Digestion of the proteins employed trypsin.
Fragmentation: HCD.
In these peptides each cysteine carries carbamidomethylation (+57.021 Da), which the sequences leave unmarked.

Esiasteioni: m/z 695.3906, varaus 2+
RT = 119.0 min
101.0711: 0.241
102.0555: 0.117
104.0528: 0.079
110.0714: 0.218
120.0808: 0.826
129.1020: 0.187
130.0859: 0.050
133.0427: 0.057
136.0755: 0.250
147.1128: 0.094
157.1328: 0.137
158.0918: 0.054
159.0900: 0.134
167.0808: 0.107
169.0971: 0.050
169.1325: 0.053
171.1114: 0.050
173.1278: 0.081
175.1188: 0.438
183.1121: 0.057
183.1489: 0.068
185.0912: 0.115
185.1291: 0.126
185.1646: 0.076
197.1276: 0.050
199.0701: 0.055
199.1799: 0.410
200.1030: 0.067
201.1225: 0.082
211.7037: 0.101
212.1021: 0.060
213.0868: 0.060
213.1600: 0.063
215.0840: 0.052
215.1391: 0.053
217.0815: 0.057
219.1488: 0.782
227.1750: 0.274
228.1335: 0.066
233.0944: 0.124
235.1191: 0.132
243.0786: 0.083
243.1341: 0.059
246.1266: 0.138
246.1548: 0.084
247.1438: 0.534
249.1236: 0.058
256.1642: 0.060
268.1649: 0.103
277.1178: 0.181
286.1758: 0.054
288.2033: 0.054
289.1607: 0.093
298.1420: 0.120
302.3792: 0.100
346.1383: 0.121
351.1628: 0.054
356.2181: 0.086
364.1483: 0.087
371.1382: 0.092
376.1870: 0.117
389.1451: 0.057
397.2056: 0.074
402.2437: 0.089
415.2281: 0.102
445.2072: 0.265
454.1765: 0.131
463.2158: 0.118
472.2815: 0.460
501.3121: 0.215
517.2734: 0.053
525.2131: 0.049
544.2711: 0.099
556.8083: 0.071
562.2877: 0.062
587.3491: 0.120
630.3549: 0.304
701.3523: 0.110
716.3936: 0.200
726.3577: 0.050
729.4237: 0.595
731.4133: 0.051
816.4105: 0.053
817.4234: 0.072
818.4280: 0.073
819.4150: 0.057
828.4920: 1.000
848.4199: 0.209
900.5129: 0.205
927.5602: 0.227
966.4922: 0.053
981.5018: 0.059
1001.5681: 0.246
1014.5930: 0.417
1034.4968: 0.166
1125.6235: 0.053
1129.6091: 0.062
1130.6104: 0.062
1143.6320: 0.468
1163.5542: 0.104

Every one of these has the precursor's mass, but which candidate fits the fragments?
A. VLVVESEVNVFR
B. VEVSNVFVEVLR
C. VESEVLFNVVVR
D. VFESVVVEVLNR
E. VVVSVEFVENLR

D, namely VFESVVVEVLNR. Ion matches (b and y): 2 for A, 3 for B, 3 for C, 14 for D and 4 for E.

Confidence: 99%
Peak annotations: 102.0555: imm(E), 120.0808: imm(F), 158.0918: y1-NH3, 175.1188: y1, 185.1646: int(VL-CO), 199.0701: int(ES-H2O), 213.1600: int(VL), 217.0815: int(ES), 219.1488: a2, 228.1335: int(LN), 247.1438: b2, 249.1236: int(FE-CO), 268.1649: int(SVV-H2O), 277.1178: int(FE), 286.1758: int(SVV), 289.1607: y2, 346.1383: int(FES-H2O), 364.1483: int(FES), 376.1870: b3, 402.2437: y3, 445.2072: b4-H2O, 463.2158: b4, 501.3121: y4, 544.2711: b5-H2O, 562.2877: b5, 630.3549: y5, 729.4237: y6, 828.4920: y7, 927.5602: y8, 1014.5930: y9, 1125.6235: y10-H2O, 1143.6320: y10